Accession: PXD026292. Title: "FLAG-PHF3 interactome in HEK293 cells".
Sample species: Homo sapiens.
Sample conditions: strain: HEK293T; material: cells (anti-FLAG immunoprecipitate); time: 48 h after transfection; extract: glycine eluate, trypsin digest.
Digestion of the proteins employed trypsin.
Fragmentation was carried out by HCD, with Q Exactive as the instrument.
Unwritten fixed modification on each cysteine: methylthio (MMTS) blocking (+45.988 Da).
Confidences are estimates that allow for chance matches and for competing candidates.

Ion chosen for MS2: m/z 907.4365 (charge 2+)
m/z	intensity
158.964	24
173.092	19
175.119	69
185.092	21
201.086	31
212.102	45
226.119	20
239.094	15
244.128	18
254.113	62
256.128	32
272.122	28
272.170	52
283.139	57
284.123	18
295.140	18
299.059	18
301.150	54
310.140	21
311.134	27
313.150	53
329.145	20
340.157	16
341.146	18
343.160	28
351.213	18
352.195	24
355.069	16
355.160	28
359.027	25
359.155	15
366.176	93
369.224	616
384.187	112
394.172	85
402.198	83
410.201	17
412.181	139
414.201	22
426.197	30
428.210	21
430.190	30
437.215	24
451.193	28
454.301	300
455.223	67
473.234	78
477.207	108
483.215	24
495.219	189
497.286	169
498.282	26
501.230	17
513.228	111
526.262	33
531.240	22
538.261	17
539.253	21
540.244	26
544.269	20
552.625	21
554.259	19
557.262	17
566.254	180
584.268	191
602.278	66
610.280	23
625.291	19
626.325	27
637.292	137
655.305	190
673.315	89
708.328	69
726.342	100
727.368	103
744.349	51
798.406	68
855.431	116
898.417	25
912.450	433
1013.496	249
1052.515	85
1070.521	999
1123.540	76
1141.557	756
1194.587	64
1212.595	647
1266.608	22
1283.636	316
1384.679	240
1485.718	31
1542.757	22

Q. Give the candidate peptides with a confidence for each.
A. EAAGTTAAAGTGGATEQPPR
Estimated confidence: high, 99%

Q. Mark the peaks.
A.
y11 1070.52
y12 1141.56
y13 1212.60
y3 369.22
y9 912.45
y14 1283.64
y10 1013.50
y15 1384.68
b7-H2O 584.27
b8-H2O 655.31
y4 497.29
b5-H2O 412.18
y8 855.43
b6-H2O 513.23
y6 727.37
b9-H2O 726.34
b8 673.32
y11-H2O 1052.52
a5 402.20
y12-H2O 1123.54
y1 175.12
y7 798.41
b7 602.28
y13-H2O 1194.59
b3-H2O 254.11
a4 301.15
y2 272.17
b9 744.35
y16 1485.72
b2 201.09
b5 430.19
int. EQP 355.16
b3 272.12
y5 626.33
b4-H2O 311.13
y3-NH3 352.20
b6 531.24
y14-NH3 1266.61
y17 1542.76
b4 329.15
int. QP 226.12
a2 173.09
a3 244.13
y3-H2O 351.21
int. TEQ-H2O 341.15
int. TEQ 359.16

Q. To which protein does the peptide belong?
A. U4/U6.U5 tri-snRNP-associated protein 1 (SART1, O43290), residues 12 to 31.

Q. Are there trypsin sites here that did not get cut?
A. Count: 0.

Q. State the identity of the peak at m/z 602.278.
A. What appears at m/z 602.278 is b7, namely the first 7 residues (EAAGTTA), charge 1+.